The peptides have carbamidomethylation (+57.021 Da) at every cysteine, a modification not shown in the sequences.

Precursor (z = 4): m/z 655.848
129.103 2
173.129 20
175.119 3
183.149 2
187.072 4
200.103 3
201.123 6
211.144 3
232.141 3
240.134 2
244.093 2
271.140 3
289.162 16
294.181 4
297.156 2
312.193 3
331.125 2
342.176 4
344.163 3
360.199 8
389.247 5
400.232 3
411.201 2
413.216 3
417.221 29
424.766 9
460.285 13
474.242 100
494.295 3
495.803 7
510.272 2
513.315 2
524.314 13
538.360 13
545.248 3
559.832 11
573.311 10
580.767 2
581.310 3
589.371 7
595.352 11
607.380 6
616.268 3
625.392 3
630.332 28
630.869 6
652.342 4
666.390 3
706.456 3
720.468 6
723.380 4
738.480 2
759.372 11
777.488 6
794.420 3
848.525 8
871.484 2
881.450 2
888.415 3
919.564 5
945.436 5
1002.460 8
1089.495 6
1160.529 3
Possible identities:
1. SIPLTLLPAAAAAGAAAASGGEEGVGGAGGR [0.99]
Modified residues: none | Molecular formula: C111H186N34O39 | Intensity explained: 68%
Interpreted peaks: a2 (173.129), y1 (175.119), int(IP-CO) (183.149), int(GE) (187.072), int(AAG) (200.103), b2 (201.123), int(IP) (211.144), y2 (232.141), int(PAA) (240.134), int(GGE) (244.093), int(AAAG) (271.140), y3 (289.162), int(PLT-H2O) (294.181), int(PLT) (312.193), int(SGGE) (331.125), y4 (360.199), y5 (417.221), y6 (474.242), b5-H2O (494.295), int(PLTLL) (538.360), y13++ (545.248), y7 (573.311), y14++ (580.767), b6-H2O (607.380), b6 (625.392), y8 (630.332), b7-H2O (720.468), b7 (738.480), y9 (759.372), y10 (888.415), y11 (945.436), y12 (1002.460), y13 (1089.495), y14 (1160.529)

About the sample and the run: Sample organism: Homo sapiens. The technique used to fragment the peptides was HCD.